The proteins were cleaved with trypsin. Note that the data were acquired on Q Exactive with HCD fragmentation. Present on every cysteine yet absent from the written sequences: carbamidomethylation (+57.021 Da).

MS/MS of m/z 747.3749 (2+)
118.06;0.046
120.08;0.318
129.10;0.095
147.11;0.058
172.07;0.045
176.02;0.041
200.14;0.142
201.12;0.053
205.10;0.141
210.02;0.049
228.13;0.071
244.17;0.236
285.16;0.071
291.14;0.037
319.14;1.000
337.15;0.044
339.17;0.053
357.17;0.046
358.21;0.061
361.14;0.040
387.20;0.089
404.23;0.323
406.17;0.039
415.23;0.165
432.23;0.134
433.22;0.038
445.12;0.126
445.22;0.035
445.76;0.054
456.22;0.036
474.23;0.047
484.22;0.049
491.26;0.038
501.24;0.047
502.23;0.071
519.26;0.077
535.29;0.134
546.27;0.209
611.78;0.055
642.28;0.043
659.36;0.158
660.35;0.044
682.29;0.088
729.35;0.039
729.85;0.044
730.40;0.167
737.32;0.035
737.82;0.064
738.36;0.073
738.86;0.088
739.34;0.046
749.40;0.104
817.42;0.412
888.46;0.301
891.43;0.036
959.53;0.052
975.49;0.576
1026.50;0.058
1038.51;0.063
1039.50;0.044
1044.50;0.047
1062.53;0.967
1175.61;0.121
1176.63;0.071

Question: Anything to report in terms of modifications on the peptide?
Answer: Modifications to report: none.

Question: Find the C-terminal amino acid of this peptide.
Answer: The residue is lysine (K).

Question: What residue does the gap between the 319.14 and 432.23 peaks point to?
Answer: Taking the difference yields 113.09, in agreement with leucine or isoleucine (L/I), residue mass 113.08.

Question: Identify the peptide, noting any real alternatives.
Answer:
1. FGNLSSASAIMGNPK - 99%

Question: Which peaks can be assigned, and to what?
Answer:
120.08 immonium F
129.10 y1-H2O
147.11 y1
172.07 internal GN
200.14 internal NL-CO
201.12 internal LS
205.10 b2
228.13 internal NL
244.17 y2
285.16 internal GNL
291.14 a3
319.14 b3
358.21 y3
404.23 a4
415.23 y4
432.23 b4
491.26 a5
502.23 b5-NH3
519.26 b5
546.27 y5
659.36 y6
730.40 y7
738.86 p-NH3 2+
817.42 y8
888.46 y9
975.49 y10
1062.53 y11
1175.61 y12

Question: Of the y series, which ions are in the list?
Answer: y1, y2, y3, y4, y5, y6, y7, y8, y9, y10, y11 and y12.